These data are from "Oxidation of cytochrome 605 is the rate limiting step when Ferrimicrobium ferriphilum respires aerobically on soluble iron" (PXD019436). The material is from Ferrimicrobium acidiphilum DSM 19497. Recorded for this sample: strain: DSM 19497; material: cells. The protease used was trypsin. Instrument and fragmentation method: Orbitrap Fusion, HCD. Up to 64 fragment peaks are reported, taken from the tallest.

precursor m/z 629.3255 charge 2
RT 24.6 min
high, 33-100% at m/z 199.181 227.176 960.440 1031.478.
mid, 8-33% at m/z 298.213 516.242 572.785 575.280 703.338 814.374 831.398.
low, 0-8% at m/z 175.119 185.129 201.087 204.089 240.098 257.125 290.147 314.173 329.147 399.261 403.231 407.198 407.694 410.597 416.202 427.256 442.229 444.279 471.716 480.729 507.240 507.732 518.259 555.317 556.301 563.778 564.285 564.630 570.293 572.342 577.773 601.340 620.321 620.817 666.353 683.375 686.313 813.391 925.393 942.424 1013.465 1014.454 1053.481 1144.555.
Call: LLAEQQGDLDR (near certain)
PTMs: none; Molecular formula: C52H88N16O20; Mass error: +0.3 ppm; Bonds covered: 10 of 10; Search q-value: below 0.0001; From protein: UvrABC system protein C (uvrC, A0A0D8FUS6); Position in protein: 456-466; Residues the ladder does not order: none
Peak identities: y1 +R 175.12, y2 +D 290.15, y3 +L 403.23, y4 +D 518.26, y5 +G 575.28, y6 +Q 703.34, y7 +Q 831.40, y7^2 416.20, y8 +E 960.44, y8^2 480.73, y9 +A 1031.48, y9^2 516.24, y10 +L 1144.56, y10^2 572.79, b2 +LL 227.18, b3 +A 298.21, b4 +E 427.26, b5 +Q 555.32, b6 +Q 683.38, y6-NH3 686.31, y7-H2O 813.39, y7-NH3 814.37, y7-H2O^2 407.20, y8-H2O 942.42, y8-H2O^2 471.72, y9-H2O 1013.47, y9-NH3 1014.45, y9-H2O^2 507.24, y9-NH3^2 507.73, y10-H2O^2 563.78, b6-NH3 666.35, a2 199.18, a4 399.26, precursor-H2O^2 620.32, precursor-NH3^2 620.82, internal LA 185.13, internal AE 201.09, internal QQ 257.13, internal LAE 314.17, internal AEQ 329.15, internal LAEQ 442.23, y10-H2O^2+i 564.29